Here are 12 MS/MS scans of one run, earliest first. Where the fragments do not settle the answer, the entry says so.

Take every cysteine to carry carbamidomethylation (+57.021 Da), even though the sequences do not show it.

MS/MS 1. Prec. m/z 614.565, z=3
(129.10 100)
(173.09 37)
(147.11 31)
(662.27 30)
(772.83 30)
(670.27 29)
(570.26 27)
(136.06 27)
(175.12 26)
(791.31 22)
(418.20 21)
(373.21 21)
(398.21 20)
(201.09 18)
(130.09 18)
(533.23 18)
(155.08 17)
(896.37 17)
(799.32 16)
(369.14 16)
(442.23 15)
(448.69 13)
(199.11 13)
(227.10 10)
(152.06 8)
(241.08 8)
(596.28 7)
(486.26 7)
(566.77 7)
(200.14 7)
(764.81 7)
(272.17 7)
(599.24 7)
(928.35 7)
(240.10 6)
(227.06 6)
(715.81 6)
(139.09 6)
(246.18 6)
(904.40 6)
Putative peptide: unassigned

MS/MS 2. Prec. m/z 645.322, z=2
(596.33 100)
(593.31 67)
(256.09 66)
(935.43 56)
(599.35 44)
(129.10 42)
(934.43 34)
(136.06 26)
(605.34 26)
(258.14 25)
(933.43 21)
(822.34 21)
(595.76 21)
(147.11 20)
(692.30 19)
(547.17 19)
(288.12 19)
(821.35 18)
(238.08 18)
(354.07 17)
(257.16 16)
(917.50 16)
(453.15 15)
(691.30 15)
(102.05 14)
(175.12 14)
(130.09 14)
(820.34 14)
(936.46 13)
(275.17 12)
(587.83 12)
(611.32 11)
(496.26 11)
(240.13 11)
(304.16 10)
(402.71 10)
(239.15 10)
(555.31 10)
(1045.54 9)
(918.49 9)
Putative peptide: unknown

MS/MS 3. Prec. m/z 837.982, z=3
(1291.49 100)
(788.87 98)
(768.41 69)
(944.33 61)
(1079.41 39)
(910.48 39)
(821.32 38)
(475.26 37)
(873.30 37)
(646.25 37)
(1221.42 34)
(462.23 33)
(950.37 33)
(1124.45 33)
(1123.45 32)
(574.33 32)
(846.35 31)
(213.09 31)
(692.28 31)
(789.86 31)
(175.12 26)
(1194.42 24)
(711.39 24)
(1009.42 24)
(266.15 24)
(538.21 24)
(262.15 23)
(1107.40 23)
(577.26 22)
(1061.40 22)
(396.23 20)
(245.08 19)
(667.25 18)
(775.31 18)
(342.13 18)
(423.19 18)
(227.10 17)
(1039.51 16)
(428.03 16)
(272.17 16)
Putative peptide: no reliable match

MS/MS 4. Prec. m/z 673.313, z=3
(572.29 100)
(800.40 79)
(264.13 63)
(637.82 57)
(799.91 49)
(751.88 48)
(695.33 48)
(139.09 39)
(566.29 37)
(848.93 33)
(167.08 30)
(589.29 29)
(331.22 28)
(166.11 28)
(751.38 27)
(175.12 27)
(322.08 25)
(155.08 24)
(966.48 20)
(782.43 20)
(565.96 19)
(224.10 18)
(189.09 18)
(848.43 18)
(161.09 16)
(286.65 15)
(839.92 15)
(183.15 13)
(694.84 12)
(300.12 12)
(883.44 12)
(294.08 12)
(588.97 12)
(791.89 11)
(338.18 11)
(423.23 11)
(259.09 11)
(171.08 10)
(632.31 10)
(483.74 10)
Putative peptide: no peptide assigned

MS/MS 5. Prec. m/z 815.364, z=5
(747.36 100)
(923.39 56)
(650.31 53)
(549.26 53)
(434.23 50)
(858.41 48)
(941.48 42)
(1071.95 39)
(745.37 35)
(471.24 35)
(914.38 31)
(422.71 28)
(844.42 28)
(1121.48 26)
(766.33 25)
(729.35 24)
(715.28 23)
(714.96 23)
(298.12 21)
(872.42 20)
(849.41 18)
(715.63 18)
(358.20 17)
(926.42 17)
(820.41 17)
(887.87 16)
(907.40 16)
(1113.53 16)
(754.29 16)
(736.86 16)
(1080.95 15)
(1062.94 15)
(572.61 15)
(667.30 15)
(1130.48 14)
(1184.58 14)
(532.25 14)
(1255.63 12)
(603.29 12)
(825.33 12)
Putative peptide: EETGHLMQAEDTSHHAAPMSVPEPHAATVS[+79.9663]PPTDGTTR [moderate]; or EETGHLMQAEDTSHHAAPMSVPEPHAAT[+79.9663]VSPPTDGTTR [very weak]
The site of the modification is ambiguous.
Peaks accounted for (top candidate): y4+ at 434.23; y5+ at 549.26; y6+ at 650.31; y7+ at 747.36; y8+ at 844.42; y8++ at 422.71; y17++ at 907.40; b6+ at 667.30; b16++ at 887.87; b17++ at 923.39; b20++ at 1080.95; b21++ at 1130.48; y7-H2O+ at 729.35; y12-H3PO4+ at 1184.58; y15-H3PO4++ at 745.37; y17-H3PO4++ at 858.41; b17-H2O++ at 914.38; b20-H2O++ at 1071.95; b21-H2O++ at 1121.48; internal-PEPHA at 532.25; internal-PEPHAA at 603.29

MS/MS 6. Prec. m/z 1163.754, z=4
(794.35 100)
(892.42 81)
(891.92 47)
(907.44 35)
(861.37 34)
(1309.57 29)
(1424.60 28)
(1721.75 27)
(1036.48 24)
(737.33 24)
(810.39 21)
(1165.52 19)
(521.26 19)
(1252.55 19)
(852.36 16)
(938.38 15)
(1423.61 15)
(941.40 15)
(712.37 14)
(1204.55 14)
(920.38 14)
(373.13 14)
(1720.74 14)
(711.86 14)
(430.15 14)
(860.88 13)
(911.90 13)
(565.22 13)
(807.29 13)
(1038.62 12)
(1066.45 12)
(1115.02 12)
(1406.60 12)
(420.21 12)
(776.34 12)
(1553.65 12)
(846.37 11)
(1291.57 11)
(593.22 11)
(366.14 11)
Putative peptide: no reliable match

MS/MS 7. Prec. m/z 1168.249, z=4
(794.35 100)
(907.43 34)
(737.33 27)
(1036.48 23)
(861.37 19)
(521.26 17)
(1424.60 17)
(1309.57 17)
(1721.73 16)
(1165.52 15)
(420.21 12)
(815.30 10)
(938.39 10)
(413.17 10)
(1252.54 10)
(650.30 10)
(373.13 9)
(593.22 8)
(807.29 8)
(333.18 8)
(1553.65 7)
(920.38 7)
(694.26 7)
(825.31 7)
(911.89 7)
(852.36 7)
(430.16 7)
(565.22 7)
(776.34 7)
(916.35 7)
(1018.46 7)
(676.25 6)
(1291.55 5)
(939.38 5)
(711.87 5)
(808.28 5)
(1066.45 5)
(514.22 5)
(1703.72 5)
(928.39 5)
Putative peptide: unknown

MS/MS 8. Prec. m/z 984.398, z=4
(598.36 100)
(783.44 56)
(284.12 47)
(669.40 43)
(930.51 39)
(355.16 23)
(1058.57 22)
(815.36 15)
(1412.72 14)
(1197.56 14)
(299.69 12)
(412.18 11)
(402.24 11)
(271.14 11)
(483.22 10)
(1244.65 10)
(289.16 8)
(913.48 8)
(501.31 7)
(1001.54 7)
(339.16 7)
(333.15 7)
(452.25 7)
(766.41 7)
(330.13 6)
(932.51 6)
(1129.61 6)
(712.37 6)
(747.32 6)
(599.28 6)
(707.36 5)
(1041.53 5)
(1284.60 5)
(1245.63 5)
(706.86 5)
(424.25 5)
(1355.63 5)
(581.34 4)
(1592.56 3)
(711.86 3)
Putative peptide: unknown

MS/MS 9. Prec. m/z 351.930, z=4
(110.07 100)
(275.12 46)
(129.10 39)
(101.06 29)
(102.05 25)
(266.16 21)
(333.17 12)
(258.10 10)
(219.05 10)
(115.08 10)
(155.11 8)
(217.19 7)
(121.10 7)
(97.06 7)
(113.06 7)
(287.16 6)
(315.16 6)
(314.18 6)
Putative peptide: no reliable match

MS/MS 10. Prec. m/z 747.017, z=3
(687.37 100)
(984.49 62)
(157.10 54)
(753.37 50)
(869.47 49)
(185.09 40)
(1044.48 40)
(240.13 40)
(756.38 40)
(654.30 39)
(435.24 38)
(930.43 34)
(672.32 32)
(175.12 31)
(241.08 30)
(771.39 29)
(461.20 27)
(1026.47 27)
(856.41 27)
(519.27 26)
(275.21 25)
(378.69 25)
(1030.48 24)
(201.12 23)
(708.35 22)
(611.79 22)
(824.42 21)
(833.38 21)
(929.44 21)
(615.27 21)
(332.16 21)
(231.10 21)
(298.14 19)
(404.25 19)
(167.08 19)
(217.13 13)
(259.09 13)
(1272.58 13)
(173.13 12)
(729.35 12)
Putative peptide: no reliable match

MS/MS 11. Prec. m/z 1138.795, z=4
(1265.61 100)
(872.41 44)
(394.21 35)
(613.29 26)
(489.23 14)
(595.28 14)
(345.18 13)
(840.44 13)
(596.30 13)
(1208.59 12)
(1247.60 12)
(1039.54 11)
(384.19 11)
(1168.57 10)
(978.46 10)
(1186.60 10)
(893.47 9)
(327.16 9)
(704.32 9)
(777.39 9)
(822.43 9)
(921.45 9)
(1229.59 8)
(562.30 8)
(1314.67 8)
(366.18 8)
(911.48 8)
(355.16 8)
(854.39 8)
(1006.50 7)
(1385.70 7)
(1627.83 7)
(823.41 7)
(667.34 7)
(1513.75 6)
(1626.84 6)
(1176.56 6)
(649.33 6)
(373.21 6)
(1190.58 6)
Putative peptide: no reliable match

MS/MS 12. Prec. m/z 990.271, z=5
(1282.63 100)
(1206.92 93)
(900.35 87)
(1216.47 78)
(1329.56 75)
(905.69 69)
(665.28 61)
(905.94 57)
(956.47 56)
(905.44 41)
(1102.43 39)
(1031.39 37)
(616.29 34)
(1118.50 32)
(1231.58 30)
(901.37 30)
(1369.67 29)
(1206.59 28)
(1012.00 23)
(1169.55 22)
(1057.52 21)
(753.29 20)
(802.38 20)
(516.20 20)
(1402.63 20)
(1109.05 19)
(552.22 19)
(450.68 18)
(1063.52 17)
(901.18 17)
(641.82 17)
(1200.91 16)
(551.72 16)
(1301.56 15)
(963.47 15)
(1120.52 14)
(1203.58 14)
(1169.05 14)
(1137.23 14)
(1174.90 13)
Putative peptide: unknown

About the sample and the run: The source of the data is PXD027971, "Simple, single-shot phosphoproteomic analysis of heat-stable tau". Species in the dataset: Macaca mulatta and Rattus norvegicus. Sample details: material: dorsolateral prefrontal cortex; time: 28.6 years of age; age group: aged; extract: heat-stable fraction, TiO2 phosphopeptide enrichment. The protease here was trypsin. Tandem mass spectra were obtained on Q Exactive.